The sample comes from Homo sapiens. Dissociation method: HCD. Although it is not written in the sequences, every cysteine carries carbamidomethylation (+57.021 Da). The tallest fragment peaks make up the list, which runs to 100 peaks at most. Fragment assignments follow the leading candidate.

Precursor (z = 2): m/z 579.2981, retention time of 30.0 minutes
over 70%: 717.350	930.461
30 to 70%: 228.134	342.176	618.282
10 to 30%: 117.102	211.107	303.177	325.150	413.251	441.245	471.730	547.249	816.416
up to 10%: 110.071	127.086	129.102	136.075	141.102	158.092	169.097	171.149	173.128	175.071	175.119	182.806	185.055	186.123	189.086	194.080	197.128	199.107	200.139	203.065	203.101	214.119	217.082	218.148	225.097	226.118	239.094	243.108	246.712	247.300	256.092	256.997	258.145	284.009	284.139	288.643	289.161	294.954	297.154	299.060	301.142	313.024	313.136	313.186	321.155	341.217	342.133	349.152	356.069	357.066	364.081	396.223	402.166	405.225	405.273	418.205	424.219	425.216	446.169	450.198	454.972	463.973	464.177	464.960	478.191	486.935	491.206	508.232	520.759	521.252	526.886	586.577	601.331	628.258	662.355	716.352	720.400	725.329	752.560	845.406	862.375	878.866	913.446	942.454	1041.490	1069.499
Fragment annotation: 930.461 y9, 717.350 y7, 618.282 y6, 228.134 b2, 342.176 b3, 303.177 y3, 816.416 y8, 211.107 b2-NH3, 441.245 b4, 547.249 y5, 413.251 a4, 325.150 b3-NH3, 418.205 y4, 186.123 int. NV-CO, 520.759 y10-H2O 2+, 1041.490 y10-NH3, 214.119 int. NV, 521.252 y10-NH3 2+, 175.119 y1, 424.219 b4-NH3, 243.108 int. QN, 313.186 int. NVV, 200.139 a2, 158.092 y1-NH3
Ranked matches:
  VQNVVAEDAGR	0.99
Mods: none
Chemical formula: C47H80N16O18
Monoisotopic mass: 1156.5836 Da
Bond coverage: 8 of 10
Neutral mass: 1156.582 Da